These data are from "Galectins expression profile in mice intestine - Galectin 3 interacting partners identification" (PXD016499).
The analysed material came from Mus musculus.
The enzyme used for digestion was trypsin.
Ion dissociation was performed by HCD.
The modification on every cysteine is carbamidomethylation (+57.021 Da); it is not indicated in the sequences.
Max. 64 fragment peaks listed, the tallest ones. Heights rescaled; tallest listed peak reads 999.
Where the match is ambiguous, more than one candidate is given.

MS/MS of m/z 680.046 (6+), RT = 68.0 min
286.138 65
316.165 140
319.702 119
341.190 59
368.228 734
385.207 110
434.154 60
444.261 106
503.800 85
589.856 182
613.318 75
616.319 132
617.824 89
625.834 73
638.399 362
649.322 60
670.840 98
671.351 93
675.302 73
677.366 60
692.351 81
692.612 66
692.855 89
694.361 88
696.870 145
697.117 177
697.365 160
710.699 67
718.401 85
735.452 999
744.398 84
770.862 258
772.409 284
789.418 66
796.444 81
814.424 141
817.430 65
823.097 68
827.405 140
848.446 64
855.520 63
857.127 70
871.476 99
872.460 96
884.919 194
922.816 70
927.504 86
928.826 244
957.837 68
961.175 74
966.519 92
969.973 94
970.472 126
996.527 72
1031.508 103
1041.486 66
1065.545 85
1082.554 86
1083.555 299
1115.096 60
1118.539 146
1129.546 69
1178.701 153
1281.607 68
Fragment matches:
ion	m/z
y(6)	638.399
y(6)^2	319.702
y(7) +P	735.452
y(7)^2	368.228
y(11)	1178.701
y(11)^2	589.856
y(16)^2	855.520
b(12)^2	625.834
b(13)^2 +H	694.361
b(18)^3	649.322
b(20)^2 +IA	1065.545
b(20)^3	710.699
b(21)^2 +V	1115.096
b(22)^3 +H	789.418
b(23)^3 +T	823.097
b(26)^3 +FLG	928.826
b(27)^3 +I	966.519
int PFA	316.165
int PFAK	444.261
Putative IDs:
- NTHTGQVRGSLVHVKDTDIAVHTFLGIPFAKPPVGPLR, probability 90%
Modified residues: none
Elemental formula: C185H296N54O50
Calculated monoisotopic mass: 4074.2279 Da
Bond coverage: 11 of 37
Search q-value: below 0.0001
From protein: Pyrethroid hydrolase Ces2e (Ces2e, Q8BK48)
Protein positions: 35-72
Precursor neutral mass: 4074.232 Da
Order taken from the database: N1-V12, V14-D18, I19-A20, F24-G26, P28-K31, P33-R38